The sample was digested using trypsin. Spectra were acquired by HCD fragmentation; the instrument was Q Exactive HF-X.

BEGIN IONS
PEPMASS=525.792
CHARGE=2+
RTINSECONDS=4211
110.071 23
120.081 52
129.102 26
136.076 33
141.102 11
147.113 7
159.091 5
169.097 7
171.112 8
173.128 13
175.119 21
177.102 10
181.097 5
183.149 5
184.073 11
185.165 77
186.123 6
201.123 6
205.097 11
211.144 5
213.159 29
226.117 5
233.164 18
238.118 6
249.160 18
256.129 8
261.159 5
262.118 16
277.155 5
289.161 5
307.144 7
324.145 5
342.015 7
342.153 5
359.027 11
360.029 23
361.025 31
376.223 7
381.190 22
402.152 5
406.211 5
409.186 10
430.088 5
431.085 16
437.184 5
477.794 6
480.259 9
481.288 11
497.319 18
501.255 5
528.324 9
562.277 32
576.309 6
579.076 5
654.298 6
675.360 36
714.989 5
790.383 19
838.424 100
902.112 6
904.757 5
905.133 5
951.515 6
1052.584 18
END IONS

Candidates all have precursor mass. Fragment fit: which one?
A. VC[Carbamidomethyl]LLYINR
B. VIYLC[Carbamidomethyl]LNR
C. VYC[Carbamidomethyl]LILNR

Best fit: B
Match counts for b and y ions: 3 for A, 8 for B and 3 for C.

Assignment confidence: high
Ion assignments:
y1+ 175.119
y2+ 289.161
y4+ 562.277
y5+ 675.360
y6+ 838.424
y7+ 951.515
b2+ 213.159
b3+ 376.223
a2+ 185.165
int YLC[Carbamidomethyl] 437.184
Imm-Y 136.076